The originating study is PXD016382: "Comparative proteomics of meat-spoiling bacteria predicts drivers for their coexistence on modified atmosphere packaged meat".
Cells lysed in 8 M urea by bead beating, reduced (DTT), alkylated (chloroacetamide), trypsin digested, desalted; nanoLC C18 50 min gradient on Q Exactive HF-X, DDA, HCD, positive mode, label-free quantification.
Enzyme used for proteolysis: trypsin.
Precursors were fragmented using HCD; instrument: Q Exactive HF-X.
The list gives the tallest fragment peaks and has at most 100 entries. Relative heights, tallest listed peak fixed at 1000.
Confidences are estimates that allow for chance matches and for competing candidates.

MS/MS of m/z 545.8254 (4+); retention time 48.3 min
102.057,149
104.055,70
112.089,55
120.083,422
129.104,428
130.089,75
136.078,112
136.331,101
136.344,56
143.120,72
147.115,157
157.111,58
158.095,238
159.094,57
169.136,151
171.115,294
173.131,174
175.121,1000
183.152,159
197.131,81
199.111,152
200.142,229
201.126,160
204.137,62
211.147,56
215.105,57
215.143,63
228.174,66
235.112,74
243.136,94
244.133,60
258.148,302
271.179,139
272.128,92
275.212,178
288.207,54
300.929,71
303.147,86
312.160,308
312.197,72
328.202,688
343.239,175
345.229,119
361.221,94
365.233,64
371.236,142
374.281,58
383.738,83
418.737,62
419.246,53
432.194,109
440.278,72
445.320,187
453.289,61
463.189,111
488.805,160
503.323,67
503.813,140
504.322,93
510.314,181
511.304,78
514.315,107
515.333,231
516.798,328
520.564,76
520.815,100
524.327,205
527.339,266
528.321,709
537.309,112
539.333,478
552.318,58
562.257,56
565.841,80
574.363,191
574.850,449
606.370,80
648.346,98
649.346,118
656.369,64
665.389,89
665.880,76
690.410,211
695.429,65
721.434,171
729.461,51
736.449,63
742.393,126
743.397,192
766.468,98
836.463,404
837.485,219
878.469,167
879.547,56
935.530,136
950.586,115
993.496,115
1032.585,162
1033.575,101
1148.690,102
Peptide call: TPITVRPGALAAPVDFEAVKK 99%
Modified residues: none | Calculated mass: 2179.2365 Da | Mass error: +16.5 ppm | Explained intensity: 36% | Source protein: Pyruvate carboxylase (CKN69_11185, A0A7Z8CXJ8) | Position in protein: 935-955 | Organism: Carnobacterium divergens | Precursor neutral mass: 2179.272 Da
What each peak is: E immonium (102.057), R-NH3 immonium (112.089), F immonium (120.083), y1-H2O (129.104), y1-NH3 (130.089), y1 (147.115), a2 (171.115), b2 (199.111), y2 (275.212), PVD internal (312.160), b3 (312.197), y6++ (361.221), y3 (374.281), y7++ (418.737), y4 (445.320), DFEA internal (463.189), b10++ (503.813), y9++ (516.798), y20++++ (520.564), y20++++ isotope (520.815), b11++ (539.333), y10++ (552.318), b12-H2O++ (565.841), y5 (574.363), b12++ (574.850), y6 (721.434), y7 (836.463), y8 (935.530), y9 (1032.585), b12 (1148.690)